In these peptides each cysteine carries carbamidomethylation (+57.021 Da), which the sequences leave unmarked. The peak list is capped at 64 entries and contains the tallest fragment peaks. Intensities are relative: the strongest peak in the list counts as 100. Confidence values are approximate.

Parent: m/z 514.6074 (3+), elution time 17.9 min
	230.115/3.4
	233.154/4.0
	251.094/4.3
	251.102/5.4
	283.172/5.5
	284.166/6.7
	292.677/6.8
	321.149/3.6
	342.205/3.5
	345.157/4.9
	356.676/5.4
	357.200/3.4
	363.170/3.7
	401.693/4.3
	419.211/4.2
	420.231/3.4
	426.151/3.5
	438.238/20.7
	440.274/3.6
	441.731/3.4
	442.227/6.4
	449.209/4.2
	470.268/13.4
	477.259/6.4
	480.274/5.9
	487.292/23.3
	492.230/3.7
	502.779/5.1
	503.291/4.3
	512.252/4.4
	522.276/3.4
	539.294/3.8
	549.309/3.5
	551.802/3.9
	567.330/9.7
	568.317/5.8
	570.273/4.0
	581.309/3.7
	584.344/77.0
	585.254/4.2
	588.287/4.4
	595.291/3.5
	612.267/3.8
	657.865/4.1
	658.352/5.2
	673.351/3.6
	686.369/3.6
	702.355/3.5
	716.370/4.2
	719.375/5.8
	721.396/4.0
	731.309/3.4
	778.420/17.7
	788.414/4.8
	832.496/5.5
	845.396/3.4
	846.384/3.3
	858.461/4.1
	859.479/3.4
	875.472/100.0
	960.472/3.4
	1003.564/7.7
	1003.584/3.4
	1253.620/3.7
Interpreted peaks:
ion	m/z
y4	487.292
y5 +P	584.344
y5(2+)	292.677
y6 +H	721.396
y7 +G	778.420
y8 +P	875.472
y8(2+)	438.238
y9 +K	1003.564
y3-NH3	342.205
y4-NH3	470.268
y5-NH3(2+)	284.166
int(KPG)	283.172
int(HPQ)	363.170
int(KPGH)	420.231
Top hit: IDYFKPGHPQALR
Match confidence: 90%
Close rivals: n/a
PTMs: none; Error: -9.5 ppm; Explained intensity: 58%; Bond coverage: 6 of 12; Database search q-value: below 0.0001

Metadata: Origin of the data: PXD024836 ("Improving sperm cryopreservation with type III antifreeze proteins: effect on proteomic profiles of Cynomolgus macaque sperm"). The sample: organism: Macaca fascicularis; material: sperm. The digestion used trypsin. What were the spectra measured on? timsTOF Pro.